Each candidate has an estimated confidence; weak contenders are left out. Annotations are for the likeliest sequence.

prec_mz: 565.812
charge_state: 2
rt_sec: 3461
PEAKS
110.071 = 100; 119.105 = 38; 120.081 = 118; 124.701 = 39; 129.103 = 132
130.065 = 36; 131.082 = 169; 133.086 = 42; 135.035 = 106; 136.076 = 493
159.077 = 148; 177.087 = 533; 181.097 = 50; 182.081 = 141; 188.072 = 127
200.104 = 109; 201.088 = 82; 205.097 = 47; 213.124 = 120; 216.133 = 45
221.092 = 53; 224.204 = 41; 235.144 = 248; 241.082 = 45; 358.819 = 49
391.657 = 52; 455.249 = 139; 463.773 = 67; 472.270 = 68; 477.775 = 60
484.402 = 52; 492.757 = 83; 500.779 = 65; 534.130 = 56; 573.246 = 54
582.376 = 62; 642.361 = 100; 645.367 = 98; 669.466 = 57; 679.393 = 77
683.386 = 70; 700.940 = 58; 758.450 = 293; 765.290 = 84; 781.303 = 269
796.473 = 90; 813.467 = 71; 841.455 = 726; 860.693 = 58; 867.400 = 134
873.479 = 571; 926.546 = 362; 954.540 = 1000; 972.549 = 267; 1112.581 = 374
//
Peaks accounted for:
177.087	y2
645.367	y7
758.450	y8
873.479	y9
972.549	y10
159.077	b2
642.361	b6
841.455	b9
954.540	b10
477.775	b10^2+
131.082	a2
926.546	a10
200.104	internal-AGA
Ranked matches:
  SAVDIRAGAISA: very strong, 99%
Cleavages seen: 7 of 11
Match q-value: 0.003
Observed mass: 1129.609 Da
Stretches of unproven order: S1-A2, A7-A9, S11-A12

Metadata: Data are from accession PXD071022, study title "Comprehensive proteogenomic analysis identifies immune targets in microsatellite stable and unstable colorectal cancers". The sample originates from Homo sapiens. The sample: material: primary tumor tissue (colon); clinical group: colorectal adenocarcinoma; extract: HLA class I peptides (W6/32 immunoprecipitation). Which protease was used? None; the peptides were measured undigested. MS/MS acquired on Orbitrap Ascend.